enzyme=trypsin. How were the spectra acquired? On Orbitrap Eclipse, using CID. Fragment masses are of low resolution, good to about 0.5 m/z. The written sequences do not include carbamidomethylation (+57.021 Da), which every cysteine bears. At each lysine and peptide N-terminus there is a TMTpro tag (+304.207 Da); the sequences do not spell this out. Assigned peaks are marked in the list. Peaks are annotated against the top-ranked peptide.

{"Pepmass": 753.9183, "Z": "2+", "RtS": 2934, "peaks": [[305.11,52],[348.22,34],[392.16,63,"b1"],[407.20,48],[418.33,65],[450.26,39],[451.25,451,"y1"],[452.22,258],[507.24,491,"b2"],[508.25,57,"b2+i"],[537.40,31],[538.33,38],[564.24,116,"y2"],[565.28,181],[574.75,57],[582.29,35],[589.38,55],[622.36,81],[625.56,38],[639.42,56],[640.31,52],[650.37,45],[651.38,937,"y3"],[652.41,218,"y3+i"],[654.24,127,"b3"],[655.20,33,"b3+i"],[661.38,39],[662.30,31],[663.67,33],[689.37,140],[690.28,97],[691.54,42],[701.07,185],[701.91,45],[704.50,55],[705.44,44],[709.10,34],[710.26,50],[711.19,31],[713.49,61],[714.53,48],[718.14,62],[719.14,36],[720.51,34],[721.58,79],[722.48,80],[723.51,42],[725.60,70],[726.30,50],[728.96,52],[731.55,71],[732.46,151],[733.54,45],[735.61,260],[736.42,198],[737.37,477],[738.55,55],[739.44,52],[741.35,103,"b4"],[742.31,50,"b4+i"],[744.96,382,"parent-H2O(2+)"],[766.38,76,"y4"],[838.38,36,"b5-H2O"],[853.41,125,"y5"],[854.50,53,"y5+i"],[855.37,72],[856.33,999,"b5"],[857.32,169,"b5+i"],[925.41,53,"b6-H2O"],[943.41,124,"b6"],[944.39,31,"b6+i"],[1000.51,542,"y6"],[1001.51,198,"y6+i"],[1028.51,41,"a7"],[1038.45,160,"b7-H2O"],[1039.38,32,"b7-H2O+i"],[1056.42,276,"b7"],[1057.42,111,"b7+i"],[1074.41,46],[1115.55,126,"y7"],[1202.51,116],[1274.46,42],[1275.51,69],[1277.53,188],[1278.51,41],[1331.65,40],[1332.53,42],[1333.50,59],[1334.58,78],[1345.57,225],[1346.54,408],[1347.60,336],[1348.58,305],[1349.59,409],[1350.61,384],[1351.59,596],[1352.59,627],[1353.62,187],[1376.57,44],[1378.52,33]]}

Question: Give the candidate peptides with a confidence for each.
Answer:
1. SDFSDSIK | 0.99

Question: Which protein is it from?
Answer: Transport and Golgi organization protein 1 homolog (MIA3, Q5JRA6), residues 828 to 835.

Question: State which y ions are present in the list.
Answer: y1, y2, y3, y4, y5, y6 and y7.

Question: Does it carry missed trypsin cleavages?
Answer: None present.